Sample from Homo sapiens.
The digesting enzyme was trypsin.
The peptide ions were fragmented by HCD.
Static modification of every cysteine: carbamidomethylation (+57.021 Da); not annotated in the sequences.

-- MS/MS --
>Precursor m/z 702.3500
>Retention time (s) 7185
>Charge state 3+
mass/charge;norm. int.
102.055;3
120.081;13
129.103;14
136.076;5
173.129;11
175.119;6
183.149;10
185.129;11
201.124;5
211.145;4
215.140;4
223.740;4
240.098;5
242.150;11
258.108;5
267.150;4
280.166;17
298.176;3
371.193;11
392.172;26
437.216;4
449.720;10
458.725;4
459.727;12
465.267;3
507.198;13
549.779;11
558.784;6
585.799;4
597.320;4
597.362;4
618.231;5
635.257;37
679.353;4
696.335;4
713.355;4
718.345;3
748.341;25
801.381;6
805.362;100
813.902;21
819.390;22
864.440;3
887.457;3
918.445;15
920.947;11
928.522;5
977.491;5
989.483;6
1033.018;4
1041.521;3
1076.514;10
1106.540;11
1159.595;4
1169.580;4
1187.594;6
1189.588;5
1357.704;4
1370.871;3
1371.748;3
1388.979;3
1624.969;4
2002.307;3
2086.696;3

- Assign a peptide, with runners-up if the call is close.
  SLKEMETPLSALGIQDGCR
Confidence in the match: 0.99

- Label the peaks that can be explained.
  imm(E): 102.06
a2: 173.13
y1: 175.12
internal PL-CO: 183.15
internal AL: 185.13
b2: 201.12
internal PL: 211.15
internal IQ: 242.15
internal PLS-H2O: 280.17
internal PLS: 298.18
y3: 392.17
b8-H2O++: 449.72
b8++: 458.73
y8++: 459.73
y4: 507.20
b10-H2O++: 549.78
b10++: 558.78
y5-NH3: 618.23
y5: 635.26
b13++: 679.35
b6: 718.35
y6: 748.34
b7-H2O: 801.38
y7: 805.36
b7: 819.39
y8: 918.45
y9: 989.48
y10: 1076.51
b11-H2O: 1169.58
b11: 1187.59
b13: 1357.70

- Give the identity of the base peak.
  The signal at m/z 805.362 is annotated y7: the last 7 residues (GIQDGCR), charge 1+.

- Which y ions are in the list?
  y1, y3, y4, y5, y6, y7, y8, y9 and y10.